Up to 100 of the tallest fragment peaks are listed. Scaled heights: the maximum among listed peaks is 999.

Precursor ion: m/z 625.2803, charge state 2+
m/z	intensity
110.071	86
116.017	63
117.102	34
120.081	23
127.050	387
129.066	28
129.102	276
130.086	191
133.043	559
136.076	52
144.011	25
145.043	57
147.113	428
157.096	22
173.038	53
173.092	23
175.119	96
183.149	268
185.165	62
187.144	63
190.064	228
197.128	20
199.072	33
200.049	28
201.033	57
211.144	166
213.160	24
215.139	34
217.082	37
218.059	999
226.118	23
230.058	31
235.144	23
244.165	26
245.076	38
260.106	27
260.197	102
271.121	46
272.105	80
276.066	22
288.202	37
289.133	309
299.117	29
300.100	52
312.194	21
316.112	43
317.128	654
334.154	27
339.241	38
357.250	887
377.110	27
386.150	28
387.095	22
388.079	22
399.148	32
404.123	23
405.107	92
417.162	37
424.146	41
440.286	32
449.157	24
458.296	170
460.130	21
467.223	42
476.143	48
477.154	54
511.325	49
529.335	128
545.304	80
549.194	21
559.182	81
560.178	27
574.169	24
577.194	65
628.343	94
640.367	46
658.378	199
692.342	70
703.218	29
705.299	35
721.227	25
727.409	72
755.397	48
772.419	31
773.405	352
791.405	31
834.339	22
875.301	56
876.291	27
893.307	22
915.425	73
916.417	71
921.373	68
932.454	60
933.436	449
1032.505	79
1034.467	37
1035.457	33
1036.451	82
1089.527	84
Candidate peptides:
- C[Carbamidomethyl]GVC[Carbamidomethyl]N[Deamidated]EATPIK (confidence 99%)
Modified residues: carbamidomethylation on C1, carbamidomethylation on C4 and deamidation on N5
Calculated mass: 1248.5479 Da
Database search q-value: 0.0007
Observed mass: 1248.546 Da
Peak identities:
y1	147.113
y2	260.197
y3	357.250
y4	458.296
y5	529.335
y6	658.378
y7	773.405
y8	933.436
y8²⁺	467.223
y9	1032.505
y10	1089.527
b2	218.059
b3	317.128
b4	477.154
b6	721.227
b8	893.307
y1-H2O	129.102
y1-NH3	130.086
y3-H2O	339.241
y4-H2O	440.286
y5-H2O	511.325
y6-H2O	640.367
y7-H2O	755.397
y8-H2O	915.425
y8-NH3	916.417
b2-H2O	200.049
b3-H2O	299.117
b5-H2O	574.169
b6-H2O	703.218
b8-H2O	875.301
b8-NH3	876.291
a1	133.043
a2	190.064
a3	289.133
int(GV)	157.096
int(AT)	173.092
int(PI-CO)	183.149
int(PI)	211.144
int(N[Deamidated]E-CO)	217.082
int(N[Deamidated]E)	245.076
int(VC[Carbamidomethyl])	260.106
int(C[Carbamidomethyl]N[Deamidated])	276.066
int(TPI)	312.194
int(N[Deamidated]EA)	316.112
int(C[Carbamidomethyl]N[Deamidated]E-H2O)	387.095
int(C[Carbamidomethyl]N[Deamidated]E)	405.107
int(N[Deamidated]EAT)	417.162
int(C[Carbamidomethyl]N[Deamidated]EA)	476.143

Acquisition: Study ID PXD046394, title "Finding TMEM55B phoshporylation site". Taxon: Homo sapiens. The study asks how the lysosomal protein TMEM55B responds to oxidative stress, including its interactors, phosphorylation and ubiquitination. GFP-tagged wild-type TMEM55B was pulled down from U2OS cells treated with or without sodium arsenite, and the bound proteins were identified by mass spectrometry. GFP-Trap immunoprecipitation from U2OS lysates, SDS-PAGE, and excision of gel bands. Proteins were reduced with TCEP, alkylated with chloroacetamide and digested with chymotrypsin. Analysed by nanoLC on an Orbitrap Fusion Lumos; phosphosites scored with Mascot/ptmRS. Sample conditions: strain: U2OS; material: cells; genotype: TMEM55B wild type-GFP expression (adenovirus); treatment: sodium arsenite; dose: 300 µM; time: 2 h; extract: GFP pull-down, gel band, chymotrypsin digest. Instrument = Orbitrap Fusion Lumos; fragmentation = HCD.